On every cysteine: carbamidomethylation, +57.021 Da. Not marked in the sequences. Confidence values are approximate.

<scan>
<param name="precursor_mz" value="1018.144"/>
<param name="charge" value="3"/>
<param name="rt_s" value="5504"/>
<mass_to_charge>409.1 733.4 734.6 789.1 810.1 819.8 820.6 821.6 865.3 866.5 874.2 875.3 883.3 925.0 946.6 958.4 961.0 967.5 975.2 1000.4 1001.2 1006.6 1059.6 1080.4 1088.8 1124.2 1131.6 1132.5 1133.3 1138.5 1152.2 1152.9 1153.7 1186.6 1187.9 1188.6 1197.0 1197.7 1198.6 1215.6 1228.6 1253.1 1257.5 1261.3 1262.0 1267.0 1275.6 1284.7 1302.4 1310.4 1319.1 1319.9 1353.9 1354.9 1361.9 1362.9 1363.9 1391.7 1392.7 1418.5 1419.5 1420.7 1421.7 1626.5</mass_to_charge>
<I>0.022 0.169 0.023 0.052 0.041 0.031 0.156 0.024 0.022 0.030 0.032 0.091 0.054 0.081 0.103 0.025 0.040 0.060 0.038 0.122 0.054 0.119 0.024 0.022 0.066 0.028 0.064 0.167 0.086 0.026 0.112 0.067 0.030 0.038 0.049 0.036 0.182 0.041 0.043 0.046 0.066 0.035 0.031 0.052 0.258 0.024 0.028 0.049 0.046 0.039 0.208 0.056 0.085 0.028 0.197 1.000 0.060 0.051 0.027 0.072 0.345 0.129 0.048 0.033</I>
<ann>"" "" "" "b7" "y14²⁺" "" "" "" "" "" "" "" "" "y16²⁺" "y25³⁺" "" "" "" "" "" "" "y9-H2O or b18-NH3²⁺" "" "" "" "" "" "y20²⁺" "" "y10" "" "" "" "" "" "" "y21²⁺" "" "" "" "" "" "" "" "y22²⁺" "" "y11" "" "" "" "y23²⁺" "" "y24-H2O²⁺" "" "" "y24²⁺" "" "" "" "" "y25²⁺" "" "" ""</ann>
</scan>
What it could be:
#1 TNISDEESEQATEMLVHNAQNLMQSVK[+6.0201] (confident, 99%)
Monoisotopic mass: 3051.4221 Da
Cleavages seen: 10 of 26
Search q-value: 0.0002
Source protein: Vinculin (Vcl, Q64727)
Location: 1009-1035
Taxon: Mus musculus
Precursor neutral mass: 3051.410 Da
Order not fixed by the main ion series: T1-N2, S8-A11, T12-E13, M14-V16, N18-K27

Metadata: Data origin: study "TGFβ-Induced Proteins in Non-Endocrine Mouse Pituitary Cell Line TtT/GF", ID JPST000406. organism=Mus musculus. The sample: strain: TtT/GF; material: cultured cells; silac mix: vehicle (light) and TGFβ (heavy); fraction: fraction 3. Protein cleavage by trypsin. MS used: LTQ Orbitrap. Low-resolution MS/MS; allow 0.5 m/z on fragment masses.